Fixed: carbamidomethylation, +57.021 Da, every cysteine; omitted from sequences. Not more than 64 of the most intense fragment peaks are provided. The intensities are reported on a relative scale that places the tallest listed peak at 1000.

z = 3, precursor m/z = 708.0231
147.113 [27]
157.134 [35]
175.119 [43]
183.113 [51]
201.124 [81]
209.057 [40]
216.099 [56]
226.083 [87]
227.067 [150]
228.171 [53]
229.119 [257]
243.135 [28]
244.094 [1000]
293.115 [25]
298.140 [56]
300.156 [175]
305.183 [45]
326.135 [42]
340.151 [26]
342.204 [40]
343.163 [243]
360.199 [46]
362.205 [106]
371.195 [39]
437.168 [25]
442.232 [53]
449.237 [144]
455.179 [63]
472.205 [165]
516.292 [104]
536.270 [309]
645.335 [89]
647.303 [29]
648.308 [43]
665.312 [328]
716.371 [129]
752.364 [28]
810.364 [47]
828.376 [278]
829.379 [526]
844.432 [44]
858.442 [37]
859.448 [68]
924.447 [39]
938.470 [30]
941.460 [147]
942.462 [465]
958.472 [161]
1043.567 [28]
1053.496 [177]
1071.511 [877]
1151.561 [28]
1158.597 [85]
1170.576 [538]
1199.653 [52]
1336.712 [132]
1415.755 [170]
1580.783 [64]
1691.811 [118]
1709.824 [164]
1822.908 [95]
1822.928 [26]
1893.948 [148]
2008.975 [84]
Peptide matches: {"LDALEEDHKINQAEGVGQR": "99%"}
Chemical formula: C88H144N28O33 | Precursor error: +1.1 ppm | Bond coverage: 14 of 18 | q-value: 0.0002 | Source protein: Ski2-like helicase (SRIMR7_33485, A0ABY3ZA98) | Location: 844-862 | Order not fixed by the main ion series: E6-D7, K9-I10, G15-V16, G17-Q18
Fragment assignments:
147.113 [27] [?]
157.134 [35] [?]
175.119 [43] [y1]
183.113 [51] [?]
201.124 [81] [a2]
209.057 [40] [?]
216.099 [56] [?]
226.083 [87] [?]
227.067 [150] [?]
228.171 [53] [?]
229.119 [257] [b2]
243.135 [28] [?]
244.094 [1000] [?]
293.115 [25] [?]
298.140 [56] [?]
300.156 [175] [b3]
305.183 [45] [?]
326.135 [42] [?]
340.151 [26] [?]
342.204 [40] [?]
343.163 [243] [int. EGVG]
360.199 [46] [y3]
362.205 [106] [?]
371.195 [39] [?]
437.168 [25] [?]
442.232 [53] [?]
449.237 [144] [?]
455.179 [63] [?]
472.205 [165] [?]
516.292 [104] [y5]
536.270 [309] [?]
645.335 [89] [y6]
647.303 [29] [?]
648.308 [43] [?]
665.312 [328] [?]
716.371 [129] [y7]
752.364 [28] [?]
810.364 [47] [?]
828.376 [278] [?]
829.379 [526] [?]
844.432 [44] [y8]
858.442 [37] [?]
859.448 [68] [?]
924.447 [39] [?]
938.470 [30] [y17-H2O++]
941.460 [147] [?]
942.462 [465] [?]
958.472 [161] [y9]
1043.567 [28] [?]
1053.496 [177] [?]
1071.511 [877] [?]
1151.561 [28] [?]
1158.597 [85] [?]
1170.576 [538] [?]
1199.653 [52] [y11]
1336.712 [132] [y12]
1415.755 [170] [?]
1580.783 [64] [y14]
1691.811 [118] [y15-H2O]
1709.824 [164] [y15]
1822.908 [95] [y16]
1822.928 [26] [?]
1893.948 [148] [y17]
2008.975 [84] [y18]

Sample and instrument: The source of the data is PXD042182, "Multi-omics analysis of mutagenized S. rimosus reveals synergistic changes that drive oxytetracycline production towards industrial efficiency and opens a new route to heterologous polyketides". The sample originates from Streptomyces rimosus subsp. rimosus. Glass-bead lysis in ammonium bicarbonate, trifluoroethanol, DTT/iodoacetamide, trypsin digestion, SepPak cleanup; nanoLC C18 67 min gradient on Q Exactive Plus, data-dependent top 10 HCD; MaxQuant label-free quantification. Protease: trypsin. These are deconvoluted peaks, so an ion of higher charge, the precursor included, can appear at its 1+ m/z.